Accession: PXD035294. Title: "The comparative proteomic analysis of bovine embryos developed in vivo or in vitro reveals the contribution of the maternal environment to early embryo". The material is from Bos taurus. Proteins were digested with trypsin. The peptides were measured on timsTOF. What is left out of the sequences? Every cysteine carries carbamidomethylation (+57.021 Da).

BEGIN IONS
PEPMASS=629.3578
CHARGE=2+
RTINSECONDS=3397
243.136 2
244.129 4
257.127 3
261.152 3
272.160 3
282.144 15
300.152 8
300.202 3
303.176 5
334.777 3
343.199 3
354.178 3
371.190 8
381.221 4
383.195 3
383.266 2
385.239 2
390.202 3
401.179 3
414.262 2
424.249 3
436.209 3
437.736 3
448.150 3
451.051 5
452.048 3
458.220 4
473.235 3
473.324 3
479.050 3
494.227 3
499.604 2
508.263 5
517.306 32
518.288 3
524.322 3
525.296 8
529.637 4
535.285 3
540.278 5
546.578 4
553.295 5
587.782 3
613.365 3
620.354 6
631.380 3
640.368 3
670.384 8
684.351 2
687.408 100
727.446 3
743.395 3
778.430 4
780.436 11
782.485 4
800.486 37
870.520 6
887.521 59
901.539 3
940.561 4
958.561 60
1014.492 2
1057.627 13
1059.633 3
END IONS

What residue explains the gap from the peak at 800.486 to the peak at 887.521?
For a gap of 87.035, the match is serine (S), with residue mass 87.032.

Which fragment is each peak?
a3 = 272.160, b3-H2O = 282.144, b3 = 300.152, y2 = 303.176, b4 = 371.190, internal-LGLT = 385.239, b5 = 458.220, y4 = 517.306, b6-H2O = 553.295, y5-NH3 = 613.365, precursor-H2O++ = 620.354, y6-NH3 = 670.384, y6 = 687.408, y7-H2O = 782.485, y7 = 800.486, y8 = 887.521, y9-H2O = 940.561, y9 = 958.561, y10 = 1057.627

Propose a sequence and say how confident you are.
EAVASLGLTLQR
Confidence: secure

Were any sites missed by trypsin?
None were missed.

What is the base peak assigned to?
m/z 687.408 is due to y6, that is, the last 6 residues (GLTLQR), charge 1+.